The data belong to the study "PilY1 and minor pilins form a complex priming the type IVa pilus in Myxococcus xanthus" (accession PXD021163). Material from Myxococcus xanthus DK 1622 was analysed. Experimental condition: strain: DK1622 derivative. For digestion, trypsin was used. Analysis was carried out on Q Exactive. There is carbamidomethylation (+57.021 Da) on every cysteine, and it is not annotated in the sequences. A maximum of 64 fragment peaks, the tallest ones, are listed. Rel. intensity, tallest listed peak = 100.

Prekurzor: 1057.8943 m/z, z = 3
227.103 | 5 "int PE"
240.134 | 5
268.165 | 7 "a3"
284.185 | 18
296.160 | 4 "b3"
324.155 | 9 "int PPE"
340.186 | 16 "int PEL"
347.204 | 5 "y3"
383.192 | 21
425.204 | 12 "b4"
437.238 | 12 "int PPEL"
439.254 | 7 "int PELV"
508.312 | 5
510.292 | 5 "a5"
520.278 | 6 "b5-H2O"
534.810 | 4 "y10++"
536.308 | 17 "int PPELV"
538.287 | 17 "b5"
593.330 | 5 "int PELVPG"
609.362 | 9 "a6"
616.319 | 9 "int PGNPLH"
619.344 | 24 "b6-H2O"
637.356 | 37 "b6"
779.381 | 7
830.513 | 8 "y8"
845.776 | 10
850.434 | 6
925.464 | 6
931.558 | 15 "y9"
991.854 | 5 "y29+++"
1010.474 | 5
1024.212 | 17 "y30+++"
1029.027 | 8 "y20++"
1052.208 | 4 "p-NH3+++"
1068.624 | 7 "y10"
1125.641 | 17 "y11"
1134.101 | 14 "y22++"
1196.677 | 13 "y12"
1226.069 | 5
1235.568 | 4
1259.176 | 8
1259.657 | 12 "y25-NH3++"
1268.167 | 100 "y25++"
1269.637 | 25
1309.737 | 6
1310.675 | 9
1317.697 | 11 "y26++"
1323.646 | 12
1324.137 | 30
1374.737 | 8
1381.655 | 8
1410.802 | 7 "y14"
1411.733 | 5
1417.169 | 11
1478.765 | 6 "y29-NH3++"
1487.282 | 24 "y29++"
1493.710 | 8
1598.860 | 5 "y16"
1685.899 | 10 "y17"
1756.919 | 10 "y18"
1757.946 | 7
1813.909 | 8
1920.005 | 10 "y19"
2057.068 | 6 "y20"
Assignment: TPPELVPGNPLHYASGMTLAGHTSGLLITAR
Conf.: 99%
Modifications: none
Monoisotopic mass: 3170.6547 Da
Error: +2.0 ppm
Matched intensity: 68%
Neutral mass: 3170.661 Da
Residues the ladder does not order: P7-N9, P10-L11, G16-M17, T18-L19, S24-I28, T29-R31